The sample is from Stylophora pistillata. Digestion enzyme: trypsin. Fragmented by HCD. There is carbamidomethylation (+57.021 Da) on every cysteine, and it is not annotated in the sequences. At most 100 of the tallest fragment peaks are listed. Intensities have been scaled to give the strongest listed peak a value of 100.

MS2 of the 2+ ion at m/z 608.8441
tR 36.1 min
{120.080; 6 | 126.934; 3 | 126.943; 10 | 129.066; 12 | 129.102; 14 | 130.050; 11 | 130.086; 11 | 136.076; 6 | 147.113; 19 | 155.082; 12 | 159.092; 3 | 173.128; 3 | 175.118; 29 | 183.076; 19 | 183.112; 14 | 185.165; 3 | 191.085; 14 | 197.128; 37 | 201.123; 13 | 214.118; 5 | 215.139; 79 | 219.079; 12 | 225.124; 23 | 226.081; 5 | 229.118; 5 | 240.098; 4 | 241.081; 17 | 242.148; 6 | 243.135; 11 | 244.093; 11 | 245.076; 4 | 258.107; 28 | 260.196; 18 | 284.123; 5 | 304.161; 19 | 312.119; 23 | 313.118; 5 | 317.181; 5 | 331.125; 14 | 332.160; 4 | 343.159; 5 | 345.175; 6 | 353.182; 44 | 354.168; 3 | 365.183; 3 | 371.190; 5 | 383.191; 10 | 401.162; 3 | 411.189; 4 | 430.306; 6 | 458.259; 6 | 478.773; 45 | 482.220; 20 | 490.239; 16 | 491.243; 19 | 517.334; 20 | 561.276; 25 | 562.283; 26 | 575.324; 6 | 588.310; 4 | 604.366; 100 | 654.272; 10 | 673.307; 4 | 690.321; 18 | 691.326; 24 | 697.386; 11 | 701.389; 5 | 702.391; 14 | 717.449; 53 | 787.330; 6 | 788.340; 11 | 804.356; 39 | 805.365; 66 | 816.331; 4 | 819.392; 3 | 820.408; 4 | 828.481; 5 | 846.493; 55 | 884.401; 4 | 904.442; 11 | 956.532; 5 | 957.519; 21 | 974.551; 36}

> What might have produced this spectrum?
EIQEISSGILK
How sure: 99%

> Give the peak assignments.
mz,ion
604.366,y6
215.139,a2
846.493,y8
717.449,y7
478.773,y9-H2O(2+)
353.182,b3-H2O
974.551,y9
258.107,QE internal
225.124,b2-H2O
957.519,y9-NH3
482.220,b4-H2O
517.334,y5
147.113,y1
260.196,y2
129.102,y1-H2O
183.112,IS-H2O internal
201.123,IS internal
243.135,b2
130.086,y1-NH3
242.148,IQ internal
430.306,y4
345.175,ISSG internal
371.190,b3
828.481,y8-H2O
956.532,y9-H2O
240.098,QE-H2O internal
173.128,IS-CO internal
354.168,b3-NH3

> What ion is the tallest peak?
The peak at m/z 604.366 belongs to y6, i.e. the last 6 residues (SSGILK), charge 1+.